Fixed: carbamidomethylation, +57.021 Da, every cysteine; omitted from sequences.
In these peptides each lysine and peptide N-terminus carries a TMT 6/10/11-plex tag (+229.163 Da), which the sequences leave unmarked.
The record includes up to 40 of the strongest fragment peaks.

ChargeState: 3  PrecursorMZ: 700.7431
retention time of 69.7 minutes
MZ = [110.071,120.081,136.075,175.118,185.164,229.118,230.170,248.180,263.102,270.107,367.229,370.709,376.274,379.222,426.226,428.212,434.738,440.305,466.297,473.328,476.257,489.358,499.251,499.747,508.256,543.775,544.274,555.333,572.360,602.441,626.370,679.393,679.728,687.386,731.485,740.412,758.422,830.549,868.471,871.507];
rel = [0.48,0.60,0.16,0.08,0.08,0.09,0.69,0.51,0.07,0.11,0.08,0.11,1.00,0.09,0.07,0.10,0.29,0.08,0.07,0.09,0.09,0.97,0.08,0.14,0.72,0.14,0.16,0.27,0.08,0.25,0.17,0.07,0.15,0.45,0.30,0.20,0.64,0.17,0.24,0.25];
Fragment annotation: 376.274: y1 +K, 489.358: y2 +L, 602.441: y3 +L, 731.485: y4 +E, 830.549: y5 +V, 440.305: b2 +PL, 555.333: b3 +D, 626.370: b4 +A, 740.412: b5 +N, 868.471: b6 +Q, 230.170: tag ion
Best match: PLDANQM(ox)AALVELLK
Chance of being right: 99%
Molecular formula: C88[13C]8H164N20[15N]2O27S | Mass error: +0.4 ppm | Matched intensity: 42% | Observed mass: 2099.207 Da | Order not shown by the fragments: P1-L2, M7-L10

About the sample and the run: The enzyme used for digestion was trypsin.